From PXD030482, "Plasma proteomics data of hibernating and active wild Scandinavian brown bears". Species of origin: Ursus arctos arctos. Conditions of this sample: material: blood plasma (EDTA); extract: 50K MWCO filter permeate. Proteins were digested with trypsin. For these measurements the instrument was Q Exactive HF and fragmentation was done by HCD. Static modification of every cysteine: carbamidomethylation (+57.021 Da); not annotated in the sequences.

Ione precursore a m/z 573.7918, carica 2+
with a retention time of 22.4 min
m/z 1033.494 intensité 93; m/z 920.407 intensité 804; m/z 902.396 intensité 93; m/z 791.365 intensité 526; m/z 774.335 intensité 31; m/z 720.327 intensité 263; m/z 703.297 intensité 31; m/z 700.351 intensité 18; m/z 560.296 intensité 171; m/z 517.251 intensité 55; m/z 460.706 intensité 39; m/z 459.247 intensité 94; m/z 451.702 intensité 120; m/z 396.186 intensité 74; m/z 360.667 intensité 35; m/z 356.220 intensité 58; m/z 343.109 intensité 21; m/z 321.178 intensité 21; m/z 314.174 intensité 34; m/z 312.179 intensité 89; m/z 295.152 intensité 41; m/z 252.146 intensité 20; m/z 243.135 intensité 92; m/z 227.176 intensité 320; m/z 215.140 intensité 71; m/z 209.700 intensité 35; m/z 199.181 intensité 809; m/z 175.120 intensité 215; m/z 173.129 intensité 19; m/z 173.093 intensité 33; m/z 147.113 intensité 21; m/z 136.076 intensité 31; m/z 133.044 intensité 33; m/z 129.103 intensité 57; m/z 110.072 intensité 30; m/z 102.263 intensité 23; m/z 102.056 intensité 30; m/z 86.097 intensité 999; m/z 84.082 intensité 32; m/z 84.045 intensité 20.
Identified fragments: [(175.120, "y1"), (312.179, "y2"), (459.247, "y3"), (560.296, "y4"), (720.327, "y5"), (360.667, "y5^2"), (791.365, "y6"), (396.186, "y6^2"), (920.407, "y7"), (460.706, "y7^2"), (1033.494, "y8"), (517.251, "y8^2"), (227.176, "b2"), (356.220, "b3"), (295.152, "y2-NH3"), (703.297, "y5-NH3"), (774.335, "y6-NH3"), (902.396, "y7-H2O"), (451.702, "y7-H2O^2"), (199.181, "a2"), (215.140, "internal LE-CO"), (243.135, "internal LE"), (314.174, "internal LEA"), (84.045, "imm E-H2O"), (86.097, "imm L/I"), (102.056, "imm E"), (110.072, "imm H"), (133.044, "imm C(cam)")]
Call: LLEACTFHR, 0.99
Mass error: +3.4 ppm | Intensity explained: 94% | Observed mass: 1145.569 Da